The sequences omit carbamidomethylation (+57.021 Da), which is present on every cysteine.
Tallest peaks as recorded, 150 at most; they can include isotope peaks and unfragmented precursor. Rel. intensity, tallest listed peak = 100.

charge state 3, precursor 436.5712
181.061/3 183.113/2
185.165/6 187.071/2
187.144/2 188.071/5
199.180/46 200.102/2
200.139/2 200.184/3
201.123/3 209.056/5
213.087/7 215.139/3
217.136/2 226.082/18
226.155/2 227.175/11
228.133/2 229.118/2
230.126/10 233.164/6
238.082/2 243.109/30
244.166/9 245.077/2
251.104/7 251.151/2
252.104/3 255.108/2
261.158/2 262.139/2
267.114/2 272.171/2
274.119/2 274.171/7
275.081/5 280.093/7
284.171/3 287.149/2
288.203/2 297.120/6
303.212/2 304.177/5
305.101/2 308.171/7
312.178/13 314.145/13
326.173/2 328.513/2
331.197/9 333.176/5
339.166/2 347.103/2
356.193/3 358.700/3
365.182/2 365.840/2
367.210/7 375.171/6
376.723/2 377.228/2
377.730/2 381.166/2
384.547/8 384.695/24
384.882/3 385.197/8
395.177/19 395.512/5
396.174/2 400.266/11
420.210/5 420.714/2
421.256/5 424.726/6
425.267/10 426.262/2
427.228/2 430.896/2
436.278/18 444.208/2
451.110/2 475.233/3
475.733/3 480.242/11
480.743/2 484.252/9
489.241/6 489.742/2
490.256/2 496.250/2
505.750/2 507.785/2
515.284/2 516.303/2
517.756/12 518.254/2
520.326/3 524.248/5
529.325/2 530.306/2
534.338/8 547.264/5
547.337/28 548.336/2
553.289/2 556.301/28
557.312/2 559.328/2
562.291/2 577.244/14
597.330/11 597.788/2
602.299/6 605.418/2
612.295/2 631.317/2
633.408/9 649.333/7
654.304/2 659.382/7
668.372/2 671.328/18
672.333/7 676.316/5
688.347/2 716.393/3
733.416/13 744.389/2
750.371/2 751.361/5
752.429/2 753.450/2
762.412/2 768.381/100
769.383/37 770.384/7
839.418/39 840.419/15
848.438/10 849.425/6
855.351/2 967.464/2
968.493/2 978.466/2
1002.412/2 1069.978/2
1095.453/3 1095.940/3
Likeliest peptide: LLNQAPDMLHR - confident
Monoisotopic mass: 1306.6816 Da
Mass error: +7.8 ppm
Explained intensity: 40%
Protein match: Ras GTPase-activating protein-binding protein 1 (G3BP1, Q13283)
Observed mass: 1306.692 Da
Residues the ladder does not order: N3-Q4, M8-L9, H10-R11
Ion assignments: [(199.180, "a2"), (200.184, "a2 13C"), (227.175, "b2"), (312.178, "y2"), (314.145, "int(NQA)"), (356.193, "int(LNQ)"), (384.695, "y6^2"), (385.197, "y6^2 13C"), (420.210, "y7^2"), (420.714, "y7^2 13C"), (427.228, "int(LNQA)"), (430.896, "p-17^3"), (475.233, "y8-18^2"), (475.733, "y8-17^2"), (556.301, "y4"), (654.304, "y5-17"), (671.328, "y5"), (672.333, "y5 13C"), (750.371, "y6-18"), (751.361, "y6-17"), (768.381, "y6"), (769.383, "y6 13C"), (770.384, "y6 13C2"), (839.418, "y7"), (840.419, "y7 13C")]

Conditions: Sampled organism(s): Homo sapiens. The sample: run type: fraction series; material: cell lysate tryptic digest; method: 2D SCX-RP UHPLC-MS/MS, long gradients; fraction: SCX 50 mM salt step. The experiment used HCD for fragmentation.